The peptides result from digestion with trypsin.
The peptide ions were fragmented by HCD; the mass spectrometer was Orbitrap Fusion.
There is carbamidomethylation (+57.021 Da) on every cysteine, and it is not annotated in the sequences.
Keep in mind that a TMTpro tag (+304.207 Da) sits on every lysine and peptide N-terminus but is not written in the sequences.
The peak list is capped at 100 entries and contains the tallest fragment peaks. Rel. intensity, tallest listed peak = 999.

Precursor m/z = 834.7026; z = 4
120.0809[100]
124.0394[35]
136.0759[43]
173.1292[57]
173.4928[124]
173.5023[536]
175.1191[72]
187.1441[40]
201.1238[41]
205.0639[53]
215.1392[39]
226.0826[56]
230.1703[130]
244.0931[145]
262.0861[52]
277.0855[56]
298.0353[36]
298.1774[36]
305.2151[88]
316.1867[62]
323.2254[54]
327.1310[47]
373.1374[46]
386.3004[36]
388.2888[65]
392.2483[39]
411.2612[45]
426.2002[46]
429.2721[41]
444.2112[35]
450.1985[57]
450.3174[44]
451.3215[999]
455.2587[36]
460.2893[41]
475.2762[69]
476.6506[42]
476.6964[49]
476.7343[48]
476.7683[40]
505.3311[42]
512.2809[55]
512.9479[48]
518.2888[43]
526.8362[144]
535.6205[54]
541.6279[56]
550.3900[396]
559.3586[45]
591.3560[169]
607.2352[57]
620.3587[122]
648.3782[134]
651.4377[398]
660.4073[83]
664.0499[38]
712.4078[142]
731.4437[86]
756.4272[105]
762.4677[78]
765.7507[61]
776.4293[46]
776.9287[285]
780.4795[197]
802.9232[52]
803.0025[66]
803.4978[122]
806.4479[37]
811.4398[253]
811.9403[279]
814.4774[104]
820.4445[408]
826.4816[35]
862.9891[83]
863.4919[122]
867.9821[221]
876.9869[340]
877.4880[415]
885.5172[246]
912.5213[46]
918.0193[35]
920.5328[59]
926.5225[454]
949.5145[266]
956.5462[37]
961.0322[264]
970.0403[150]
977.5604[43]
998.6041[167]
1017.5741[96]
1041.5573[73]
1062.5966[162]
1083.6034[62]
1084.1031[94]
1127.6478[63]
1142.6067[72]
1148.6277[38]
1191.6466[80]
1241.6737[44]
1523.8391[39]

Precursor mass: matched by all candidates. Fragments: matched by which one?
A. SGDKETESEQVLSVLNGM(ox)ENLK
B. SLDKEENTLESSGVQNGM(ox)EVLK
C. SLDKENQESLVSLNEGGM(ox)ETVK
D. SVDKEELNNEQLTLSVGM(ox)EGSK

Answer: C
Matching b and y ions: 3 for A, 6 for B, 18 for C and 3 for D.

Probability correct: 99%
Assigned peaks:
mz,ion
173.1292,int(SL-CO)
201.1238,int(SL)
205.0639,int(GM(ox))
226.0826,int(EN-H2O)
244.0931,int(EN)
262.0861,int(GGM(ox))
277.0855,int(M(ox)E)
305.2151,cleaved tag
392.2483,b1
444.2112,int(SLNE)
451.3215,y1
455.2587,y5-H2O++
505.3311,b2
512.2809,y7-H2O++
526.8362,b4++
550.3900,y2
591.3560,b5++
620.3587,b3
648.3782,b6++
651.4377,y3
712.4078,b7++
762.4677,y4-H2O
776.9287,b8++
780.4795,y4
811.4398,b9-H2O++
811.9403,b9-H2O++ iso1
820.4445,b9++
867.9821,b10-H2O++
876.9869,b10++
877.4880,b10++ iso1
926.5225,b11++
961.0322,b12-H2O++
970.0403,b12++
977.5604,y7-CH4SO
1017.5741,b13-H2O++
1041.5573,y7
1083.6034,b14++
1084.1031,b14++ iso1